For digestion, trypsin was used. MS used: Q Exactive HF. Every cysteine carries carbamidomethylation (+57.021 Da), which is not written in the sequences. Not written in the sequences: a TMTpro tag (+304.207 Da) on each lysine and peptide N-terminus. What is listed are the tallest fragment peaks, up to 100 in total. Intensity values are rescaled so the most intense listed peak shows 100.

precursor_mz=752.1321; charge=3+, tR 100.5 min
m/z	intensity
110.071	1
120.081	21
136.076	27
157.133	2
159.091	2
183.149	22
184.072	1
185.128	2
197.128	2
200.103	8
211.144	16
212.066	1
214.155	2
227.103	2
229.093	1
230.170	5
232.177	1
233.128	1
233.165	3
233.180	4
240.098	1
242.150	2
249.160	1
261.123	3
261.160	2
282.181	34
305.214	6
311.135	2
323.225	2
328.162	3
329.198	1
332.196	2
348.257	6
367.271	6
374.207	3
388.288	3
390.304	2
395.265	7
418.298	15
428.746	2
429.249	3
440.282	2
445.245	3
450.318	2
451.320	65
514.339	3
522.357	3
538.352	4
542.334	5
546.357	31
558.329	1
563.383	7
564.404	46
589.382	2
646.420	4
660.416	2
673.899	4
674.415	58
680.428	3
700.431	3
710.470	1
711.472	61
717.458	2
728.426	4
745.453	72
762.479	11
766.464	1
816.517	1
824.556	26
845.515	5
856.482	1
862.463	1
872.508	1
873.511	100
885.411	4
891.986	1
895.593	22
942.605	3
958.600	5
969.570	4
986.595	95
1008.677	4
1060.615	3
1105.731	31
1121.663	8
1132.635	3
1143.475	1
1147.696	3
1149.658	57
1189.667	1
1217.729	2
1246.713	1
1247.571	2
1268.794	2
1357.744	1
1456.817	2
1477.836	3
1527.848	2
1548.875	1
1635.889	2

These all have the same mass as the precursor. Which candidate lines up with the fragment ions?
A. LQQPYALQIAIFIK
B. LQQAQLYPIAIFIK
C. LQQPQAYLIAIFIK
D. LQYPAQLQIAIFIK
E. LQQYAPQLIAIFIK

B - LQQAQLYPIAIFIK. Matches among the b and y ions: 10 for A, 16 for B, 10 for C, 9 for D and 10 for E.

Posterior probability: 0.99
Ion assignments: 451.320 is y1; 564.404 is y2; 711.472 is y3; 824.556 is y4; 895.593 is y5; 1008.677 is y6; 1105.731 is y7; 1268.794 is y8; 418.298 is b1; 546.357 is b2; 674.415 is b3; 745.453 is b4; 873.511 is b5; 986.595 is b6; 1149.658 is b7; 1246.713 is b8; 728.426 is b4-17; 856.482 is b5-17; 969.570 is b6-17; 1132.635 is b7-17; 390.304 is a1; 646.420 is a3; 717.458 is a4; 845.515 is a5; 958.600 is a6; 1121.663 is a7; 157.133 is internal IA-28; 183.149 is internal PI-28; 185.128 is internal IA; 200.103 is internal QA; 211.144 is internal PI; 214.155 is internal QL-28; 233.128 is internal YP-28; 233.165 is internal IF-28; 242.150 is internal QL; 261.123 is internal YP; 261.160 is internal IF; 282.181 is internal PIA; 328.162 is internal QQA; 332.196 is internal AIF; 374.207 is internal LYP; 395.265 is internal PIAI; 445.245 is internal YPIA; 542.334 is internal PIAIF; 120.081 is imm F; 136.076 is imm Y; 305.214 is cleaved tag